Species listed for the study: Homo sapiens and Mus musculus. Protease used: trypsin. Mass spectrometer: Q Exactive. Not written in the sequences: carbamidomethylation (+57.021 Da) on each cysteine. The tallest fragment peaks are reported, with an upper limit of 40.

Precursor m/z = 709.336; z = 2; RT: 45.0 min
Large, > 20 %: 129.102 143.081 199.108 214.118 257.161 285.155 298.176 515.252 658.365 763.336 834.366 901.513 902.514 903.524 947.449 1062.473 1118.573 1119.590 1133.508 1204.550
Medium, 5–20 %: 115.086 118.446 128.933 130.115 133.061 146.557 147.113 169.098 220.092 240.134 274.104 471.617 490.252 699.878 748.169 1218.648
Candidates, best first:
* AAAAADLANRSGESN	99%
Molecular formula: C55H92N20O24
Matched intensity: 46%
Backbone bonds with an ion: 9 of 14
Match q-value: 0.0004
Specificity: one end was not made by the enzyme
Order not shown by the fragments: N9-E13
Fragment assignments:
115.09 → a2
133.06 → y1
143.08 → b2
214.12 → b3
220.09 → y2
257.16 → a4
274.10 → internal SGE
285.16 → b4
763.34 → y7
834.37 → y8
947.45 → y9
1062.47 → y10
1133.51 → y11
1204.55 → y12